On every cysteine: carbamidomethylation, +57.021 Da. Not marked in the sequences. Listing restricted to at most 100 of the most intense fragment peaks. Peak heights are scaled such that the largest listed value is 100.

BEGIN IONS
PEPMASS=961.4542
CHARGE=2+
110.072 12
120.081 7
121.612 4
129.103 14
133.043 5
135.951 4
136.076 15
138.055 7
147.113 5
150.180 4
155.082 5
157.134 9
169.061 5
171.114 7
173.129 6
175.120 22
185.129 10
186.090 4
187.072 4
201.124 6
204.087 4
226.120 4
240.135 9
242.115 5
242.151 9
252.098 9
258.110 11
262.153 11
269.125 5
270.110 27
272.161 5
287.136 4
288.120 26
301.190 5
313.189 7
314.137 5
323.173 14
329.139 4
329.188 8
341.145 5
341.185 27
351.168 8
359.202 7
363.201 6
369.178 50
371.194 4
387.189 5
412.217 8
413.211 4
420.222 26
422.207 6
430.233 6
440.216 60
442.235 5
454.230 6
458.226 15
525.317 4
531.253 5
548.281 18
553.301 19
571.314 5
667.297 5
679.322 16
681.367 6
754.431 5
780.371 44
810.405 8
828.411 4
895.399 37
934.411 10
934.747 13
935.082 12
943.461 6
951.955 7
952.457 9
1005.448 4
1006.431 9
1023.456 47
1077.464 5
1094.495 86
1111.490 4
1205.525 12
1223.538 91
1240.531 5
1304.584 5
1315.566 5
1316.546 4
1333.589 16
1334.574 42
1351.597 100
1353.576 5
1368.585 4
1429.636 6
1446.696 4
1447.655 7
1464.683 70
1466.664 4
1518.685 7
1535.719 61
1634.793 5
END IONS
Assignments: 157.13 -> int AL-CO; 169.06 -> b2-H2O; 171.11 -> int VA; 173.13 -> int TV-CO; 175.12 -> y1; 185.13 -> int AL; 187.07 -> b2; 201.12 -> int TV; 242.15 -> int LQ; 258.11 -> int QE; 262.15 -> y2; 269.13 -> int QGT-H2O; 270.11 -> b3-H2O; 272.16 -> int TVA; 287.14 -> int QGT; 288.12 -> b3; 313.19 -> int ALQ; 363.20 -> y3; 369.18 -> b4-H2O; 371.19 -> int LQE; 387.19 -> b4; 420.22 -> y4; 430.23 -> a5; 440.22 -> b5-H2O; 442.24 -> int ALQE; 458.23 -> b5; 531.25 -> y5-NH3; 548.28 -> y5; 553.30 -> b6-H2O; 571.31 -> b6; 667.30 -> y12-H2O^2; 679.32 -> y6; 780.37 -> y7; 810.41 -> b8-H2O; 828.41 -> b8; 895.40 -> y8; 952.46 -> precursor-H2O^2; 1005.45 -> y9-H2O; 1006.43 -> y9-NH3; 1023.46 -> y9; 1077.46 -> y10-NH3; 1094.50 -> y10; 1205.53 -> y11-H2O; 1223.54 -> y11; 1333.59 -> y12-H2O; 1334.57 -> y12-NH3; 1351.60 -> y12; 1447.66 -> y13-NH3; 1464.68 -> y13; 1518.69 -> y14-NH3; 1535.72 -> y14; 1634.79 -> y15
Proposed sequence: Q[Deamidated]GTVALQEAQDTMQGTSR (99%)
PTMs: deamidation on Q1 | Theoretical neutral mass: 1920.8847 Da | Matched intensity: 77% | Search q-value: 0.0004 | From protein: Laminin subunit beta-3 (LAMB3, Q13751) | Protein positions: 989-1006 | Observed mass: 1920.894 Da

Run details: Organism(s): Homo sapiens. Sample conditions: material: integrin adhesion complexes from keratinocytes; time: 72 h culture; extract: DTBP-crosslinked integrin adhesion complex isolation, in-gel trypsin digestion. The proteins were cleaved with trypsin. For these measurements the instrument was Q Exactive HF.